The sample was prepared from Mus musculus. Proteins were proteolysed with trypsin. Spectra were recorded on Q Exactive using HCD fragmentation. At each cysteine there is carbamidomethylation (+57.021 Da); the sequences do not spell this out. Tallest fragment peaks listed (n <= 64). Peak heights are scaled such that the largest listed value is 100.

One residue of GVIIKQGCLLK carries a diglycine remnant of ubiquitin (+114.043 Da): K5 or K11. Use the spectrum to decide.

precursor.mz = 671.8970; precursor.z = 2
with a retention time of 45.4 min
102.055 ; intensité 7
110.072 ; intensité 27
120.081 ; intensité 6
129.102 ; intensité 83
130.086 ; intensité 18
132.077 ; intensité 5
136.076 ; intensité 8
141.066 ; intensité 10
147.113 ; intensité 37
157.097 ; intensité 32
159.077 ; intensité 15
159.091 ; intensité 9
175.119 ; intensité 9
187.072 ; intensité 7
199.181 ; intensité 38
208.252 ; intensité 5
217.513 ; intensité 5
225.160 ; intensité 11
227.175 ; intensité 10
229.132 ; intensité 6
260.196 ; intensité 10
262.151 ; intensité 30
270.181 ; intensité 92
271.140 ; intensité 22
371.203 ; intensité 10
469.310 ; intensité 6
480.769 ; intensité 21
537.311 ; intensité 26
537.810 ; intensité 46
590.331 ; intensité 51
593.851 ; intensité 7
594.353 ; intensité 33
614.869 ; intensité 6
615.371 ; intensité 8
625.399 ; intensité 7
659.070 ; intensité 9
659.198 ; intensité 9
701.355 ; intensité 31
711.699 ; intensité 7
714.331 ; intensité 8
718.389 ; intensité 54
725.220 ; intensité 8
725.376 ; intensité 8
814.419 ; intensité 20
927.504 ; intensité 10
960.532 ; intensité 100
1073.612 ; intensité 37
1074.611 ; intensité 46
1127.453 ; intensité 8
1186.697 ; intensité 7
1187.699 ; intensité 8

The residue carrying it is K5: GVIIK(gg)QGCLLK. There is a fit between y_1 at 147.113, y_5 at 590.331 and y_6 at 718.389 and K5, and none between y_1 at 147.113, y_5 at 590.331 and y_6 at 718.389 and K11.

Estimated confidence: almost certain
Peak annotations: 129.102 a_2 | 130.086 y_1-NH3 | 147.113 y_1 | 157.097 b_2 | 199.181 int II-CO | 227.175 int II | 260.196 y_2 | 270.181 b_3 | 371.203 int K(gg)Q | 469.310 int IIK(gg) | 480.769 y_7 2+ | 537.311 y_8 2+ | 590.331 y_5 | 593.851 y_9 2+ | 625.399 b_5 | 701.355 y_6-NH3 | 718.389 y_6 | 960.532 y_7 | 1073.612 y_8 | 1074.611 y_8 M+1 | 1186.697 y_9 | 1187.699 y_9 M+1